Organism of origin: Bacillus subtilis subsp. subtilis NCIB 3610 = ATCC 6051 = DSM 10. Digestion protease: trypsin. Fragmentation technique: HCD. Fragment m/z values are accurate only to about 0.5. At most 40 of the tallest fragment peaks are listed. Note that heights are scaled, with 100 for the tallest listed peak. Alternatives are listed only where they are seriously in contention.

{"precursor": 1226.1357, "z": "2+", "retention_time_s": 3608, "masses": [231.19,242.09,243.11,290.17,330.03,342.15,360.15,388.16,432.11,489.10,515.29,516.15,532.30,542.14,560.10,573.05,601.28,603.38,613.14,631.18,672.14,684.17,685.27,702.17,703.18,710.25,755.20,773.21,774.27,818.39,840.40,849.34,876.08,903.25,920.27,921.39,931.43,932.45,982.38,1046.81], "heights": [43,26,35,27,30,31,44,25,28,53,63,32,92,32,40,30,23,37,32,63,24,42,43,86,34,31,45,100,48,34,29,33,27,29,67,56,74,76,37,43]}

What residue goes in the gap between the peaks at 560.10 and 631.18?
The gap comes to 71.08. The residue that fits is alanine (A), residue mass 71.04.

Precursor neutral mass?
Subtract 1.00728 from the m/z and multiply the result by 2: 2450.257 Da.

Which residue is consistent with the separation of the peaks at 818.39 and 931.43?
Gap of 113.04 observed, consistent with residue mass 113.08 for leucine or isoleucine (L/I).

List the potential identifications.
  TEEEAAAAFIKPFDLSQAPLFR	99%

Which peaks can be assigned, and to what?
b3-H2O = 342.15 | b3 = 360.15 | b4 = 489.10 | y4 = 532.30 | b5-H2O = 542.14 | b5 = 560.10 | y5 = 603.38 | b6-H2O = 613.14 | b6 = 631.18 | b7-H2O = 684.17 | b7 = 702.17 | b7 isotope = 703.18 | b8 = 773.21 | b8 isotope = 774.27 | y7 = 818.39 | y14++ = 840.40 | b9 = 920.27 | y8 = 931.43